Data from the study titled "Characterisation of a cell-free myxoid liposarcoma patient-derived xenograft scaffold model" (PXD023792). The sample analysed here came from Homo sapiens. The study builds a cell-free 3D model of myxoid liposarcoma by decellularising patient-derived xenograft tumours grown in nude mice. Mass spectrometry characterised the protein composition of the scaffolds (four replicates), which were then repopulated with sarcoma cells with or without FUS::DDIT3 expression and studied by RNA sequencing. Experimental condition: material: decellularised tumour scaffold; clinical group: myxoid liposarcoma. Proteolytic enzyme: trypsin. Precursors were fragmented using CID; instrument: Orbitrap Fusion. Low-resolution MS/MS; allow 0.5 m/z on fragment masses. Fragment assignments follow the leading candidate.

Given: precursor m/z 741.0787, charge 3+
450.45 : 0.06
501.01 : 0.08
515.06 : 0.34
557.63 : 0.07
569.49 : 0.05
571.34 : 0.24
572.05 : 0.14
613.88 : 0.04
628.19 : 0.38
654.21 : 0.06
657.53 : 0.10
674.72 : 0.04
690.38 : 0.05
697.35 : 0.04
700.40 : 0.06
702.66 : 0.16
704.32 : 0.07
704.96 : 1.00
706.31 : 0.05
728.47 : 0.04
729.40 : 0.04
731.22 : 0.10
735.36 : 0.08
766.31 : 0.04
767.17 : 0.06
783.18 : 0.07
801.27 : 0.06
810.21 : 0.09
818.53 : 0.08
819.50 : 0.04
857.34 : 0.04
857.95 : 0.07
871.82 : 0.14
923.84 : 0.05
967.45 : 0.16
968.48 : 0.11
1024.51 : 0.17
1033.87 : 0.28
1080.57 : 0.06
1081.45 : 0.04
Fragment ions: 450.45 is b4++, 515.06 is b5++, 571.34 is b6++, 628.19 is b7++, 657.53 is b2-NH3, 690.38 is y6, 702.66 is b8++, 731.22 is b9++, 810.21 is b11++, 818.53 is y8, 819.50 is y8 isotope, 967.45 is y9, 968.48 is y9 isotope, 1024.51 is b15++, 1080.57 is y10, 1081.45 is y10 isotope
Leading candidate: [TMT6plex]-K[TMT6plex]SPQELLC[Methylthio]GASLISDR, fairly high
Formula: C89[13C]8H167N23[15N]2O29S2; Calculated monoisotopic mass: 2220.2012 Da; Precursor mass error: +5.9 ppm; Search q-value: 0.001; Observed mass: 2220.214 Da; Residues the ladder does not order: K1-Q4, L12-D15